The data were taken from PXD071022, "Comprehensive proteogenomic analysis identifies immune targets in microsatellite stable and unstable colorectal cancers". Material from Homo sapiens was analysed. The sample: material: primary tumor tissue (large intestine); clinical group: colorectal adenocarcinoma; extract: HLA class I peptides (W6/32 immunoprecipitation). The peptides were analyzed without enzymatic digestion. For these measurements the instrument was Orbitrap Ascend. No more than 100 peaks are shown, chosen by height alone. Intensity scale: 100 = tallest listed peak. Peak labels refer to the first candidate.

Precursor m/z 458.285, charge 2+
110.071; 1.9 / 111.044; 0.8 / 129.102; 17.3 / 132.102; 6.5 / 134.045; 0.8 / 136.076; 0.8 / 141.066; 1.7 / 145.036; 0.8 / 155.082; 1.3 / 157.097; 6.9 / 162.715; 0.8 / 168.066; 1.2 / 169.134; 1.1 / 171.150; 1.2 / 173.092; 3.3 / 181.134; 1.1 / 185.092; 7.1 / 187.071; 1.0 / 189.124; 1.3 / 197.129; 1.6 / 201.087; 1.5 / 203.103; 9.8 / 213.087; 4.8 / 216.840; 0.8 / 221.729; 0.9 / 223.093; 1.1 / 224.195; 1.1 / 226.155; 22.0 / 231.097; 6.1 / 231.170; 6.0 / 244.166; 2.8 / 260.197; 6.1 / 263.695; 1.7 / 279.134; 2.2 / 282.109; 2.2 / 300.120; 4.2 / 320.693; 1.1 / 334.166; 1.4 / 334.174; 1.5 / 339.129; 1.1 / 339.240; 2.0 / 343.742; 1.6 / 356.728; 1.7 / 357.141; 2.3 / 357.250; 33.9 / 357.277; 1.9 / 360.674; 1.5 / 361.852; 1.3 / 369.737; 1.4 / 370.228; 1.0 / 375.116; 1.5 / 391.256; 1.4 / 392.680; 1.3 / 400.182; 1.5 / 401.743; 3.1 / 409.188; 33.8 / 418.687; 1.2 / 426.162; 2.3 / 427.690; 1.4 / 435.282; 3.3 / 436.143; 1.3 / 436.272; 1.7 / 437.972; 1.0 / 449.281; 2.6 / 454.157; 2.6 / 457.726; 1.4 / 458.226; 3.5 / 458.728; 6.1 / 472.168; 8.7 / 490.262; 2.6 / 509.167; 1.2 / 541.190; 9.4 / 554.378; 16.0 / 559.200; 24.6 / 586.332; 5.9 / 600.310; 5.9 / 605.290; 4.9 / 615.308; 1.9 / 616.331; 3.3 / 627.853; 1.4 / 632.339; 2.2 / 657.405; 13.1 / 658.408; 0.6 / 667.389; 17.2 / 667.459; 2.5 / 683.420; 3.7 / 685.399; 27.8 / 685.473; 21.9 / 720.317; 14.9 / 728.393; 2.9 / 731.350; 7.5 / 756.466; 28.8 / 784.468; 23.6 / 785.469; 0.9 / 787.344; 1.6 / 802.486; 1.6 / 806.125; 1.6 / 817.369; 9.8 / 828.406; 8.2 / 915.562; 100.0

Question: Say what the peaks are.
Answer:
132.10,y1 +L
231.17,y2 +V
685.47,y6
231.10,b2 +TE
586.33,b5 +ARK
685.40,b6 +V
784.47,b7 +V
213.09,b2-18
667.39,b6-18
203.10,a2
657.41,a6
449.28,prec-18^2
915.56,prec
658.41,a6 iso1
785.47,b7 iso1

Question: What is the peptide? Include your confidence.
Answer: TEARKVVL
Est. probability: 0.85
Probably co-isolated: SPDGSDPKL, charge 2, m/z 458.23; its peaks: b2 185.09, y2 260.20, b3 300.12, b4 357.14, y3 357.25, b6 559.20, y6 616.33, y8 828.41